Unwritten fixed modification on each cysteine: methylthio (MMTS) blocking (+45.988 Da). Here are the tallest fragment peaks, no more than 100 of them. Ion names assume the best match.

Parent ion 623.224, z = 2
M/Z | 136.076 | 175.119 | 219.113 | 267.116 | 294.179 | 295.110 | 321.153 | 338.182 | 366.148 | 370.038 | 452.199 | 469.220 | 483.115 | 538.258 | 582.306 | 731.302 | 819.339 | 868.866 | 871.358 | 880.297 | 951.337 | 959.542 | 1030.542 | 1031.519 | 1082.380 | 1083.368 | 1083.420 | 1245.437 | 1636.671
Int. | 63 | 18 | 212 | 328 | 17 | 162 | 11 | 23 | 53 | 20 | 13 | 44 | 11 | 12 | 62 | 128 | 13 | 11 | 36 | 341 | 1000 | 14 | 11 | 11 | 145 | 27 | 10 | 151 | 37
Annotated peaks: y1 +R = 175.119, y2 +Y = 338.182, y3 +M = 469.220, y4 +L = 582.306, y5 +C = 731.302, y6 +C = 880.297, y7 +A = 951.337, y8 +M = 1082.380, b2 +YM = 295.110, b3 +A = 366.148, y2-17 = 321.153, y3-17 = 452.199, a2 = 267.116, p = 1245.437, int. ACC = 370.038, int. ACCL = 483.115, imm. Y = 136.076, y8 iso1 = 1083.368
Best candidate: YMACCLMYR (99%)
Chemical formula: C51H80N12O12S6; Calculated mass: 1244.4343 Da; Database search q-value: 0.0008; Protein match: Tubulin alpha chain (TB927.1.2340, Q4GYY5); Taxon: Trypanosoma brucei; Measured neutral mass: 1244.433 Da

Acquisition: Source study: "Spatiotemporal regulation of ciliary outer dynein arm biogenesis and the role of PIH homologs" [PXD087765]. This sample is of Trypanosoma brucei origin. The study examines how PIH proteins, acting as cytoplasmic assembly factors, contribute to outer dynein arm assembly in Trypanosoma brucei. Proximity labelling (BioID) of four PIH proteins was performed, and cytosolic outer dynein arm complexes were pulled down via YFP-tagged intermediate chain IC1 from wild-type and PIH1D1 RNAi-depleted cells (72 h induction) to identify interactors. Conditions of this sample: genotype: PIH1D1 RNAi knockdown. Cleaved with trypsin. Acquired on TripleTOF 5600.